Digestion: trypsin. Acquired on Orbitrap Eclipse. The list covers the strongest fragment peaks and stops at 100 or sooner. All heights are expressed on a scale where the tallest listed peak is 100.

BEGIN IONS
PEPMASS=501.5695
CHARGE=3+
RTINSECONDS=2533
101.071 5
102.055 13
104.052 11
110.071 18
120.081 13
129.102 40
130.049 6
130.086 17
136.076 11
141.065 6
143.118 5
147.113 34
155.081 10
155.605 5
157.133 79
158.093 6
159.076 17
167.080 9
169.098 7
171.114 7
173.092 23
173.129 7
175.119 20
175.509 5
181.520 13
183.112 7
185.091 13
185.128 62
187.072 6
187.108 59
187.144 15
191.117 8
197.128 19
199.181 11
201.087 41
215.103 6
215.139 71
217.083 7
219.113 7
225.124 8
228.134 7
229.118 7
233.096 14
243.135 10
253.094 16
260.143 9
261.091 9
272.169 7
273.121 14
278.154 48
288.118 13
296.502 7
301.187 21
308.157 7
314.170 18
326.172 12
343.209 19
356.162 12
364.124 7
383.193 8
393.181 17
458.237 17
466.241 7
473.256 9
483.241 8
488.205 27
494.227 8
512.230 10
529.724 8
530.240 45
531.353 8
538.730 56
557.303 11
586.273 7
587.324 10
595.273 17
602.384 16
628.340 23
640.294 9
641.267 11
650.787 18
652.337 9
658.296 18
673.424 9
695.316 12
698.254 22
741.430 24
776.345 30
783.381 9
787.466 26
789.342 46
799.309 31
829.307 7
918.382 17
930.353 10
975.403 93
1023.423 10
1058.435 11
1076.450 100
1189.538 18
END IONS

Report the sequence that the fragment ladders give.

Precursor m/z = 501.5695, charge = 3+, neutral mass = 1501.687 Da.

y ions: C-terminus first, starting mass water plus a proton (19.018):
y1 147.113: +128.095 = K
y2 278.154: +131.041 = M
y3 393.181: +115.027 = D
y4 530.240: +137.059 = H
y5 658.296: +128.056 = Q
y6 789.342: +131.046 = M
y7 918.382: +129.040 = E
y8 975.403: +57.021 = G
y9 1076.450: +101.047 = T
y10 1189.538: +113.088 = L/I
Remaining mass between the last y ion and MH+: 313.16 = unidentified residues

b series (read from the N-terminus; start 1.007, a proton):
b2 185.128: +184.121 = a gap that fits A + L/I (order open)
b3 314.170: +129.042 = E

So far the sequence reads [184.121 Da]ELTGEMQHDMK, with masses in place of the unread parts. Leu and Ile weigh the same, so both are written L.

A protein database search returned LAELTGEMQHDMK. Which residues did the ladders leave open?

Gap 184.121 -> LA (184.121)
Peptide mass: 1501.691 Da (calculated).

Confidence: secure
Assignments: imm Q 101.07 | imm E 102.06 | imm M 104.05 | imm H 110.07 | y1-H2O 129.10 | y1-NH3 130.09 | int. TG-H2O 141.07 | y1 147.11 | a2 157.13 | int. TG 159.08 | int. AE-CO 173.09 | b2 185.13 | int. GE 187.07 | int. LT-CO 187.14 | int. LT-H2O 197.13 | int. AE 201.09 | int. LT 215.14 | int. EL-H2O 225.12 | int. EM-CO 233.10 | int. EL 243.14 | int. HD 253.09 | y2-H2O 260.14 | int. EM 261.09 | y2 278.15 | int. TGE 288.12 | b3 314.17 | y3 393.18 | y8++ 488.21 | y4-H2O 512.23 | y9-H2O++ 529.72 | y4 530.24 | y9++ 538.73 | y10-H2O++ 586.27 | y10++ 595.27 | y5-H2O 640.29 | y5-NH3 641.27 | y11-H2O++ 650.79 | y5 658.30 | y12++ 695.32 | y6 789.34 | y7 918.38 | y8 975.40 | y9-H2O 1058.44 | y9 1076.45 | y10 1189.54
Likely co-fragmented peptide: DVNAAVATIK/2 at m/z 501.29, with b2 215.10 | y5 531.35 | y6 602.38 | y7 673.42 | y8 787.47